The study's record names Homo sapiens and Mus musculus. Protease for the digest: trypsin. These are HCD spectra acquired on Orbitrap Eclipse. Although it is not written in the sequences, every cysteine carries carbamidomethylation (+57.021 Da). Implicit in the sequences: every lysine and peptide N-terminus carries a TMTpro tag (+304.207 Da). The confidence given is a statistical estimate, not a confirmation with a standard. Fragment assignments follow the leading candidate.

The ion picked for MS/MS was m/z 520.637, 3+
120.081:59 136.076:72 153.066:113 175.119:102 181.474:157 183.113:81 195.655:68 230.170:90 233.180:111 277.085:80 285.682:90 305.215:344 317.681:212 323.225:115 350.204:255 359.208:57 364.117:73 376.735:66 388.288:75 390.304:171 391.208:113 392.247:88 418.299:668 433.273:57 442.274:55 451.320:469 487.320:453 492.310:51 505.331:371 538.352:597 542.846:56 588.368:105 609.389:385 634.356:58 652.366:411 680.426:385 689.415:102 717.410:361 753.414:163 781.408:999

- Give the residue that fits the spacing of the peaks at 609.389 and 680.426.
  The observed gap, 71.037, agrees with the residue mass of alanine (A), 71.037.

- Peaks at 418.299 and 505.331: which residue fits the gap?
  A residue mass of 87.032, that of serine (S), matches the observed gap of 87.032.

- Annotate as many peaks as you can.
  - y1, 451.320
- y2, 538.352
- y3, 609.389
- y4, 680.426
- b1, 418.299
- b2, 505.331
- b3, 652.366
- b4, 781.408
- b2-H2O, 487.320
- b3-CH4SO, 588.368
- b3-H2O, 634.356
- b4-CH4SO, 717.410
- a1, 390.304
- a4, 753.414
- internal M(ox)E, 277.085
- internal SM(ox)E, 364.117
- intact tag, 305.215

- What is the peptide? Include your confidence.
  ISM(ox)EVAASK
P(correct): 0.99
Close rivals: none

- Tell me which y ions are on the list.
  y1, y2, y3 and y4.

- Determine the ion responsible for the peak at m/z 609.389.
  What appears at m/z 609.389 is y3, namely the last 3 residues (ASK), charge 1+.